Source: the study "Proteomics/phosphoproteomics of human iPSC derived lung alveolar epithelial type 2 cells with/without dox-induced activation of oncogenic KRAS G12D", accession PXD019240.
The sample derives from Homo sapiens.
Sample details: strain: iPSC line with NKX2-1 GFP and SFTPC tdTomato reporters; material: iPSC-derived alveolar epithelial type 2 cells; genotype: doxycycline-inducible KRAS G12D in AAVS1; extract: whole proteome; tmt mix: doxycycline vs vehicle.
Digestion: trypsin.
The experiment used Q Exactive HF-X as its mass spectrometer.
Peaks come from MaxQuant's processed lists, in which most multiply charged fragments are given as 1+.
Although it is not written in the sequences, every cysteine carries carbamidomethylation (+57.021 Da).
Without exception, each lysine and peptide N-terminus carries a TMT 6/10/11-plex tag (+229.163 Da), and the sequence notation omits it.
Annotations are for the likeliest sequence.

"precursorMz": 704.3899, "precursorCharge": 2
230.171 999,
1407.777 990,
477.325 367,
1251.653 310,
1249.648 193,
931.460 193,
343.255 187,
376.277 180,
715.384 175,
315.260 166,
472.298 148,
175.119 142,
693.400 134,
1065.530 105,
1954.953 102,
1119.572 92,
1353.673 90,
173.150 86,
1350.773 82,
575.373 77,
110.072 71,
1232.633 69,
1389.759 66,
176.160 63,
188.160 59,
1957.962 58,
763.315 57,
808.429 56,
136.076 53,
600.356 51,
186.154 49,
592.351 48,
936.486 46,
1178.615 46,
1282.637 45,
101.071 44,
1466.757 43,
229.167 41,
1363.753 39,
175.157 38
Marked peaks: 101.071 -> immonium Q, 230.171 -> tag ion, 315.260 -> a1, 343.255 -> b1, 376.277 -> y1, 472.298 -> b2, 477.325 -> y2, 592.351 -> y3, 600.356 -> b3, 693.400 -> y4, 715.384 -> b4, 808.429 -> y5, 931.460 -> b6, 936.486 -> y6, 1065.530 -> y7, 1407.777 -> parent
Likeliest peptide: IEQDTDTK, high, 99%
PTMs: only the fixed ones
Calculated mass: 1406.7659 Da
Error: -0.4 ppm
Share of listed intensity explained: 66%
Bonds covered: 7 of 7
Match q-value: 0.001
Stretches of unproven order: none